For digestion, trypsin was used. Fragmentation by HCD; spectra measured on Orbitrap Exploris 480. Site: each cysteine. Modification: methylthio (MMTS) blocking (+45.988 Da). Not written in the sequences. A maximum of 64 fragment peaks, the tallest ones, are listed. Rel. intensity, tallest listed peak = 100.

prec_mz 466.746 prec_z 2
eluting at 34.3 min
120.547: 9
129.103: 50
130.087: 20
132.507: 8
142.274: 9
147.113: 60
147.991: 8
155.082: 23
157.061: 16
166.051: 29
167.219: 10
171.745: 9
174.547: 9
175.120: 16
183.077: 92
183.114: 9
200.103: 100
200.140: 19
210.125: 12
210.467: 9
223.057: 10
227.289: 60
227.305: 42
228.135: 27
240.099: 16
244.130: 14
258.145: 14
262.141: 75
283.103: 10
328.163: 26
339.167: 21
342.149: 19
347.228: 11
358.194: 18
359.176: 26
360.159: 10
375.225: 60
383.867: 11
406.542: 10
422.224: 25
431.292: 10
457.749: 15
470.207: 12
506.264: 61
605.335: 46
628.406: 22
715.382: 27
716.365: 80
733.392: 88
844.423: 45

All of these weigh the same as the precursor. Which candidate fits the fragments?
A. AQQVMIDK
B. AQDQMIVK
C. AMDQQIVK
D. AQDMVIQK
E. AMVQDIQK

It's A: AQQVMIDK.

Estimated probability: 0.99
Annotated peaks:
y1-H2O: 129.103
y1-NH3: 130.087
y1: 147.113
b2-NH3: 183.077
b2: 200.103
int(QV-CO): 200.140
int(QV): 228.135
y2-H2O: 244.130
y2: 262.141
b3: 328.163
y3-NH3: 358.194
int(QVM): 359.176
int(MID): 360.159
y3: 375.225
y7-H2O++: 422.224
y4: 506.264
y5: 605.335
y6-H2O: 715.382
y6-NH3: 716.365
y6: 733.392
y7-NH3: 844.423